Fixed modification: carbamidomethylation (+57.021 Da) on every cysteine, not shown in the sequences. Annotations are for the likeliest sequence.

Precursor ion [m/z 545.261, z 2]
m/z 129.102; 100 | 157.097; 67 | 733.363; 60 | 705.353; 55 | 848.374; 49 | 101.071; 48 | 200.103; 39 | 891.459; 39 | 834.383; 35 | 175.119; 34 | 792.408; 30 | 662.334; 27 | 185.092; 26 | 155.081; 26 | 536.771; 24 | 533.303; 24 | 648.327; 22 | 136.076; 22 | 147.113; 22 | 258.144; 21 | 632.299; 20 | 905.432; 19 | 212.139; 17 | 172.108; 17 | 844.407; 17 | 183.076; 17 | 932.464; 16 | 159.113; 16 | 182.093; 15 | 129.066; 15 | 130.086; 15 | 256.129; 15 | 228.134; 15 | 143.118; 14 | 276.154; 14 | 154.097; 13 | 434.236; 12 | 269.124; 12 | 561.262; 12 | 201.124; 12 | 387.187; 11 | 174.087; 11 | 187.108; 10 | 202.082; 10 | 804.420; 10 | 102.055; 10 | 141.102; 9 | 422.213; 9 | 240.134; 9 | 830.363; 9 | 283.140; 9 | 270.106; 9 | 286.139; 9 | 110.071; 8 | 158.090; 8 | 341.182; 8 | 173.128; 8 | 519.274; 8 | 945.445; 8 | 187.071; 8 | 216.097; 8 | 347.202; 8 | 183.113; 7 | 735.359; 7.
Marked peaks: y1 at 175.119, y4 at 561.262, y5 at 632.299, y7 at 848.374, b2 at 129.066, y1-17 at 158.090, y7-18 at 830.363, a2 at 101.071, immonium E at 102.055
Possible peptides:
  AGIDTAEQER (prob. 85%)
Calculated monoisotopic mass: 1088.5098 Da
Explained intensity: 16%
Cleavages seen: 5 of 9
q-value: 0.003
Organism: Chlorella vulgaris
Precursor neutral mass: 1088.507 Da
Cleavage: one end was not made by the enzyme

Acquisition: The sample analysed here came from Chlorella vulgaris. Sample conditions: material: whole cells; treatment: spark discharge; extract: pellet; time: directly processed. Proteolysis was carried out with trypsin. Instrument used: Q Exactive. Fragmentation used: HCD.